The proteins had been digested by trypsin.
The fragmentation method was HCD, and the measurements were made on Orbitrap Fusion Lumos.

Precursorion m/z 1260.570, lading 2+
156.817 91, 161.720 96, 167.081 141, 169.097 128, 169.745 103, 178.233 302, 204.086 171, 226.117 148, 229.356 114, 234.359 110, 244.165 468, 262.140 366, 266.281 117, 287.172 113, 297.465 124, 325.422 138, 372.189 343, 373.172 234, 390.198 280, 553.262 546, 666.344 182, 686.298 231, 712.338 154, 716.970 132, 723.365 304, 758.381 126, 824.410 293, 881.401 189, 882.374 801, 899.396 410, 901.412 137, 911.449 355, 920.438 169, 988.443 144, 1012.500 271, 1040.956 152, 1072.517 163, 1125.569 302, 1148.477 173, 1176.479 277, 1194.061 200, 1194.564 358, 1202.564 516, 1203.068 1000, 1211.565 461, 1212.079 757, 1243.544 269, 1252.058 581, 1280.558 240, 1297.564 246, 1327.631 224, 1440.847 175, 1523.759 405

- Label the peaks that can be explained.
  262.140 is y2+, 390.198 is y3+, 553.262 is y4+, 666.344 is y5+, 723.365 is y6+, 824.410 is y7+, 911.449 is y8+, 1012.500 is y9+, 1125.569 is y10+, 1327.631 is y12+, 1523.759 is y14+, 988.443 is y17++, 899.396 is b16++, 372.189 is y3-H2O+, 373.172 is y3-NH3+, 901.412 is y16-H2O++, 1176.479 is b10-NH3+, 1297.564 is b12-H3PO4+, 1211.565 is precursor-H3PO4++, 1252.058 is precursor-NH3++

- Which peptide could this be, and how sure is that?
  QGFPDRES[Phospho]PVSDLTSTGLYQDK, probability 0.99

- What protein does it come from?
  Microtubule-associated protein 1B (Map1b, P14873), residues 1431 to 1452.

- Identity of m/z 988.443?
  What appears at m/z 988.443 is y17++, namely the last 17 residues (RESPVSDLTSTGLYQDK), charge 2+.